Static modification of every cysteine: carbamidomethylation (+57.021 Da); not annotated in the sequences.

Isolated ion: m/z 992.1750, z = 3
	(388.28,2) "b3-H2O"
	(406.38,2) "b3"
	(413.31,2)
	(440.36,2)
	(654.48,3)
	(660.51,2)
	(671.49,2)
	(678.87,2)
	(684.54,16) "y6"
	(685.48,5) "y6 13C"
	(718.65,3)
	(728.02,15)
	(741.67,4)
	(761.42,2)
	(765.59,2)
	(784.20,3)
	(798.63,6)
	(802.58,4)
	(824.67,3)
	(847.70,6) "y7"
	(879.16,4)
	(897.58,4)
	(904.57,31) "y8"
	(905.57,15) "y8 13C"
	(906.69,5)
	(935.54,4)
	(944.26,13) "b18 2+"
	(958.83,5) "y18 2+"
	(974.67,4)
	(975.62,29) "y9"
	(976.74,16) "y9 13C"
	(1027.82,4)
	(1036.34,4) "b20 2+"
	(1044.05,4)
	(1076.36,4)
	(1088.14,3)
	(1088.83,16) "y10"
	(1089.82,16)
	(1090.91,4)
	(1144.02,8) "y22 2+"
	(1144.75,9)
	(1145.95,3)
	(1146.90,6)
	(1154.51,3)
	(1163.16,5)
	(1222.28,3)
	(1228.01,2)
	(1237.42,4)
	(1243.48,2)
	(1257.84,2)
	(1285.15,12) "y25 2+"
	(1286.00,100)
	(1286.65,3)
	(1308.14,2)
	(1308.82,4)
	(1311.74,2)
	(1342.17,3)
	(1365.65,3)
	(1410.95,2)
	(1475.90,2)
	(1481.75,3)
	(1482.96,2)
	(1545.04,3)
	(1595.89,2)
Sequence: EYIPSVEAGLKDAMEN(-17.03)GVLAGYPLIDVK, 25%
Neutral mass: 2973.503 Da

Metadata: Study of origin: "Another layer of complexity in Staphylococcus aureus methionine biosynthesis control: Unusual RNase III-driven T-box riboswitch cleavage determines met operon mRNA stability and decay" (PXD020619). Sample from Staphylococcus aureus subsp. aureus str. Newman. Sample details: strain: Newman; material: cells; medium: chemically defined medium without methionine; treatment: methionine addition after methionine deprivation; dose: 10 mM methionine. Protease: trypsin. Low-resolution MS/MS; allow 0.5 m/z on fragment masses.